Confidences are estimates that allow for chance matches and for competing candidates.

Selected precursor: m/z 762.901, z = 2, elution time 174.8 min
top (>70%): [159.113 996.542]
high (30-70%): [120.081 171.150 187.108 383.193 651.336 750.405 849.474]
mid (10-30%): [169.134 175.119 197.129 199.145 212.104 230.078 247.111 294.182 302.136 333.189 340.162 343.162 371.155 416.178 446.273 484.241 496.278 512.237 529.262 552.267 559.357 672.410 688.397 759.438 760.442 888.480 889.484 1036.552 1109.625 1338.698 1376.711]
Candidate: SVDNLFVVVEEFK
Certainty: almost certain, 99%
Alternatives: none in contention
Mods: none; Theoretical neutral mass: 1523.7872 Da; Intensity explained: 62%; Cleavages seen: 9 of 12; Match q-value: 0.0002; Precursor neutral mass: 1523.787 Da; Stretches of unproven order: S1-V2, F12-K13
Labelled peaks: 120.081 is immonium F, 159.113 is a2, 171.150 is internal-VV-CO, 187.108 is b2, 199.145 is internal-VV, 230.078 is internal-DN, 294.182 is y2, 302.136 is b3, 343.162 is internal-DNL, 416.178 is b4, 512.237 is b5-NH3, 529.262 is b5, 552.267 is y4, 651.336 is y5, 750.405 is y6, 849.474 is y7, 996.542 is y8, 1109.625 is y9, 1338.698 is y11

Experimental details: Conditions of this sample: organism: Gallus gallus; fraction: high-pH fraction 7. The peptides result from digestion with trypsin. Instrument used: Q Exactive. Fragmentation used: HCD.